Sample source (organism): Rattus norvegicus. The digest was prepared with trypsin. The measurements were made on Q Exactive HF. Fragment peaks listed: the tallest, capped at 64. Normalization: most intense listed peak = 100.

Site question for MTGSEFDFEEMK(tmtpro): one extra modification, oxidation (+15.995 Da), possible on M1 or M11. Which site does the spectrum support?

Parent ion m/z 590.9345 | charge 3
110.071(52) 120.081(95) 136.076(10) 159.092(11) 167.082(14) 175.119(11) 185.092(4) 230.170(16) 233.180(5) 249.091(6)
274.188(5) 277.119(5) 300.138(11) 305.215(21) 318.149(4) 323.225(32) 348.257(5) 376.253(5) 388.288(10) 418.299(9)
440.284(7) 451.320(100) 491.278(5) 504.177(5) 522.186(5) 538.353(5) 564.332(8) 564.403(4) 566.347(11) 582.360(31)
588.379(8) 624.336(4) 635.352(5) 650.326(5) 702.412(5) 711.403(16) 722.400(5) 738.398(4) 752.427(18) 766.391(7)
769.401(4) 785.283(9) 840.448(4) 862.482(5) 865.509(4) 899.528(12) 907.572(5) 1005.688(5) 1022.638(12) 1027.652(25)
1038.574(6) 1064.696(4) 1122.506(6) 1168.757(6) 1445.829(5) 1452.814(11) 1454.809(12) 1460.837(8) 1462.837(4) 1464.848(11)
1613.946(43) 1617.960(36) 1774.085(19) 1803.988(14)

The site is M1, that is, M(ox)TGSEFDFEEMK(tmtpro). Compatible with b2 at 249.091, y2 at 582.360 and y3 at 711.403: M1. Not compatible: M11.

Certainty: 99%
Peaks accounted for: y1 451.32, y2 582.36, y3 711.40, y4 840.45, b2 249.09, b5 522.19, b2-CH4SO 185.09, b5-H2O 504.18, imm(F) 120.08, whole tag 305.22